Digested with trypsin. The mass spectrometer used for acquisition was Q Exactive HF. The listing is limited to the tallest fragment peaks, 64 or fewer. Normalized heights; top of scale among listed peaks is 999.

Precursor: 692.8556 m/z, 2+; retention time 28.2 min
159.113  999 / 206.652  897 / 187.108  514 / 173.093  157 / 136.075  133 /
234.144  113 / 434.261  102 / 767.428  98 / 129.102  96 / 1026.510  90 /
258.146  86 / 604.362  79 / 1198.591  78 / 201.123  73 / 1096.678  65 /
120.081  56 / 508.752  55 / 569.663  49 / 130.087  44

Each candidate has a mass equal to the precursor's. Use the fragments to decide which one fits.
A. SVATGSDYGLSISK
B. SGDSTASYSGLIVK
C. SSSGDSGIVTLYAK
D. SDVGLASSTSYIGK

A
Count of matched b and y ions: 8 for A, 0 for B, 0 for C and 0 for D.

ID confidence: 0.99
Labelled peaks: 129.10 (y1-H2O+); 130.09 (y1-NH3+); 136.08 (imm. Y); 159.11 (a2+); 173.09 (int AT); 187.11 (b2+); 201.12 (int LS); 234.14 (y2+); 258.15 (b3+); 434.26 (y4+); 604.36 (y6+); 767.43 (y7+); 1026.51 (y10+); 1198.59 (y12+)